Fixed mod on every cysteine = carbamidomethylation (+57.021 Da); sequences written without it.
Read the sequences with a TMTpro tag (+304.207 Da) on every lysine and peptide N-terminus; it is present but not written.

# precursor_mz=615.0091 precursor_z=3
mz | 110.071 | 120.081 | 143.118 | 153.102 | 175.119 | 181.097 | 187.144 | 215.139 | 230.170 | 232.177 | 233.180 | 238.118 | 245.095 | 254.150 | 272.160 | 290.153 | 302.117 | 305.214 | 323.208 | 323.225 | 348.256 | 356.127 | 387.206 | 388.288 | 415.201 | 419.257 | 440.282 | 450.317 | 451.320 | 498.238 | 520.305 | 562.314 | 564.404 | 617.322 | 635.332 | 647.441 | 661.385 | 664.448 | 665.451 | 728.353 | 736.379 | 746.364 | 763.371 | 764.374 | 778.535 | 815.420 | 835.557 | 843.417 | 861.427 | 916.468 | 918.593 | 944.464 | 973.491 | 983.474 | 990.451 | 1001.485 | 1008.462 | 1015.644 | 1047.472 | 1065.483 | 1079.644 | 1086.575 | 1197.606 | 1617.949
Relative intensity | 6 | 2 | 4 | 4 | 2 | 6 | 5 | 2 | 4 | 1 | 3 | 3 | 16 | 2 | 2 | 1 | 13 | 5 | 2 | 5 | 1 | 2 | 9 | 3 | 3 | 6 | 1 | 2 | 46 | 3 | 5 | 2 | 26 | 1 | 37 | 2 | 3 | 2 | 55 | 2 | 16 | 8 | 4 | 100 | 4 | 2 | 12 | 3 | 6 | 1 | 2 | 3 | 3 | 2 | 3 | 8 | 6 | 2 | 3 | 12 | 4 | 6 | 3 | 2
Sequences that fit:
1. NTDEPM(+15.99)GITLK - firm
Modifications: oxidation on M6
Formula: C67[13C]14H137N15[15N]4O26S
Backbone bonds with an ion: 10 of 10
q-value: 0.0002
Source protein: Peripheral plasma membrane protein CASK (Cask, Q62915)
Location: 496-506
Protein's organism: Rattus norvegicus
Precursor neutral mass: 1842.005 Da
Order not fixed by the main ion series: none
Assignments: 764.37: b4+, 665.45: y3+, 451.32: y1+, 635.33: b3+, 564.40: y2+, 245.10: int. PM(+15.99), 736.38: a4+, 302.12: int. PM(+15.99)G, 835.56: y5+, 1065.48: b7+, 1001.49: b7-CH4SO+, 746.36: b4-H2O+, 419.26: b1+, 1008.46: b6+, 861.43: b5+, 305.21: cleaved tag, 187.14: int. IT-CO, 520.31: b2+, 1079.64: y7+, 778.54: y4+, 944.46: b6-CH4SO+, 415.20: int. PM(+15.99)GI, 990.45: b6-H2O+, 1047.47: b7-H2O+, 843.42: b5-H2O+, 1015.64: y7-CH4SO+, 215.14: int. IT, 272.16: int. GIT, 647.44: y3-H2O+, 918.59: y6-CH4SO+, 254.15: int. GIT-H2O, 617.32: b3-H2O+

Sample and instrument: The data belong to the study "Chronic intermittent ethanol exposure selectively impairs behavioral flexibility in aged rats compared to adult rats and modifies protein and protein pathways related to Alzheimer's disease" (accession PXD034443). The sample originates from Rattus norvegicus. For digestion, trypsin was used. Recorded on Q Exactive HF.